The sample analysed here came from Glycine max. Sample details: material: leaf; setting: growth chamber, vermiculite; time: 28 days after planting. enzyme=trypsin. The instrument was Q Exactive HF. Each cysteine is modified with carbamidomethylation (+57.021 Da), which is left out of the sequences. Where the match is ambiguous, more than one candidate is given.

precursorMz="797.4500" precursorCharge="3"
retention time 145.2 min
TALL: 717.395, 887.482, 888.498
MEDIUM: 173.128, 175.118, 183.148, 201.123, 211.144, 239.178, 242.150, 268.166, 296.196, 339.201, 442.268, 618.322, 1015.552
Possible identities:
#1 LSLQPLQQSLGPLQGLVENISR (fairly confident)
PTMs: none | Theoretical neutral mass: 2389.3329 Da | Error: -2.0 ppm | Cleavages seen: 7 of 21 | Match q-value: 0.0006 | Protein match: Plastid lipid-associated protein/fibrillin conserved domain-containing protein (LOC100803742, I1J4S3) | Protein positions: 297-318 | Protein's organism: Glycine max | Precursor neutral mass: 2389.328 Da
Ions assigned: {"y8": 887.482, "y6": 717.395, "y9": 1015.552, "b3-H2O": 296.196, "y5": 618.322, "int LQ": 242.150, "b2": 201.123, "y1": 175.118, "int LQP": 339.201, "int PL": 211.144, "b4": 442.268, "int PL-CO": 183.148, "int LGP": 268.166, "a2": 173.128}